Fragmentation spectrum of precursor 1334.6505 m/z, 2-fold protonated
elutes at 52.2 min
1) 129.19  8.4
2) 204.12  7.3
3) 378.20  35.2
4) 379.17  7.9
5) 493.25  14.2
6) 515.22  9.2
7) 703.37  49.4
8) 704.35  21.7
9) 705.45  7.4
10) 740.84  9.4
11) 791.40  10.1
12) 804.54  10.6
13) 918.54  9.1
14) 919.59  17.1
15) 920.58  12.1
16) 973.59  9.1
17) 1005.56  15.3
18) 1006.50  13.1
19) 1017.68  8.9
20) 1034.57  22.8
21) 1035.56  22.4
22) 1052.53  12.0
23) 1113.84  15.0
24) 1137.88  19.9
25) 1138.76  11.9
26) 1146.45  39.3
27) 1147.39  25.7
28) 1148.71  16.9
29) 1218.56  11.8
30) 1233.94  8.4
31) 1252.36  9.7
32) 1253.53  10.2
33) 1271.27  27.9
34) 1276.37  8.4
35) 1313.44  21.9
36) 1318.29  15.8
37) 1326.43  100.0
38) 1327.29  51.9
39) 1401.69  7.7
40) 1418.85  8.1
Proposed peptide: TRQEYLKDLAENCVSNTPIDSSGK (99%)
Monoisotopic mass: 2667.2810 Da
Precursor mass error: +2.0 ppm
Intensity explained: 41%
Bonds covered: 12 of 23
Fragment ions:
y1-H2O+	129.19
y2+	204.12
y4+	378.20
y4+ 13C	379.17
y5+	493.25
b4+	515.22
y7+	703.37
y7+ 13C	704.35
b6+	791.40
y8+	804.54
y9+	918.54
b7+	919.59
b7+ 13C	920.58
y10+	1005.56
b8+	1034.57
b20++	1146.45
b10+	1218.56

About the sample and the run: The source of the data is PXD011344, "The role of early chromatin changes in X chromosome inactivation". Biological source: Mus musculus. Sample details: strain: TX1072 female embryonic stem cell line or derived clone; material: embryonic stem cell nuclear extract; extract: anti-FLAG immunoprecipitation, on-bead digest. Proteolytic enzyme: trypsin. Acquired on Orbitrap Fusion with HCD. Fragments were measured at unit resolution, so match them within 0.5 m/z.